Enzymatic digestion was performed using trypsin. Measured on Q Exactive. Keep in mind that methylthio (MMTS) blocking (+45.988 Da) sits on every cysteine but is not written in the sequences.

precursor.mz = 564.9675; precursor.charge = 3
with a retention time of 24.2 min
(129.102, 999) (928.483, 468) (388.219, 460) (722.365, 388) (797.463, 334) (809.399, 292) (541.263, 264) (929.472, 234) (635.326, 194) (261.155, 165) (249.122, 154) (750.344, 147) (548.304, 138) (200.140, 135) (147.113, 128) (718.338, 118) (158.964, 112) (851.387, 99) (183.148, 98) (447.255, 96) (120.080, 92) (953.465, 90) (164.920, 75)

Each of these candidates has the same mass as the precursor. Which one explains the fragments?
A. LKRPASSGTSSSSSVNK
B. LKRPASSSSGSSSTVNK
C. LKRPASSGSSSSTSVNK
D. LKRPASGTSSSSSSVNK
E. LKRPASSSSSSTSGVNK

Answer: C
Matched b and y ions per candidate: 5 for A, 6 for B, 9 for C, 3 for D and 3 for E.

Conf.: 99%
Peak labels: 129.102 = y1-H2O, 722.365 = y7, 797.463 = b8, 809.399 = y8, 635.326 = y6, 261.155 = y2, 548.304 = y5, 147.113 = y1, 447.255 = y4, 953.465 = y10